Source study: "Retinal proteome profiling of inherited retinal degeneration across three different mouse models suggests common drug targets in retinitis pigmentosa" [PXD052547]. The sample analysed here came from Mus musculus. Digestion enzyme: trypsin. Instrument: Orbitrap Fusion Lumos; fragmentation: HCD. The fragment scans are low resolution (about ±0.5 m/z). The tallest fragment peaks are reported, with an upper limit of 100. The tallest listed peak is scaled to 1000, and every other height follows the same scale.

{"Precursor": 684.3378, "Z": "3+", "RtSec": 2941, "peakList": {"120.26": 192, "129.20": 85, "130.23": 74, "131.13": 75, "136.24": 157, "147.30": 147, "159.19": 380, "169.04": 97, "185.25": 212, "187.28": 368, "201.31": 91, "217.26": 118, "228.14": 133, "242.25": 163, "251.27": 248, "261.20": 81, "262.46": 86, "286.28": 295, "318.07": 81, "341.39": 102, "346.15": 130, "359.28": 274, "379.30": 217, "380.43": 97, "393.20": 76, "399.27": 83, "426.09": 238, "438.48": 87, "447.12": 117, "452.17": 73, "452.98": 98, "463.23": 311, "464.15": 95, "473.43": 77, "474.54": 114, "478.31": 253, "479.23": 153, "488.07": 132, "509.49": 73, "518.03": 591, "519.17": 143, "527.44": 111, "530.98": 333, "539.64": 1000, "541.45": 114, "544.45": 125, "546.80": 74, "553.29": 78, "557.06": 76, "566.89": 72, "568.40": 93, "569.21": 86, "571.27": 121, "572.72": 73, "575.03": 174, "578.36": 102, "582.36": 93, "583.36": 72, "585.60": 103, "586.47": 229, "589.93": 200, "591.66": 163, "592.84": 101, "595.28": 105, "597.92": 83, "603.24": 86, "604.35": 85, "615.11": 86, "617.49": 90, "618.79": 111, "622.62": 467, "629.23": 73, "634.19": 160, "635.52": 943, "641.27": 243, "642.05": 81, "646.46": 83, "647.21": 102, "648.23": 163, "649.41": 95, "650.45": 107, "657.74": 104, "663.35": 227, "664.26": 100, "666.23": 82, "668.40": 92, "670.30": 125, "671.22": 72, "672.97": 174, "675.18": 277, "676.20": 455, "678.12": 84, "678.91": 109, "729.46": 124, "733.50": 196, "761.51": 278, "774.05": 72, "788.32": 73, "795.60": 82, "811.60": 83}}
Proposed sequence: LHQVYFDAPSC(+57.02)VK(+43.01)GGTTK
Match probability: 90%
Matched intensity: 19%; Bonds covered: 9 of 17
Interpreted peaks:
mz,ion
120.26,imm. F
136.24,imm. Y
147.30,y1
251.27,b2
379.30,b3
452.17,b7²⁺
463.23,y5
464.15,y5 isotope
478.31,b4
539.64,y10²⁺
575.03,y11²⁺
733.50,y7
788.32,b6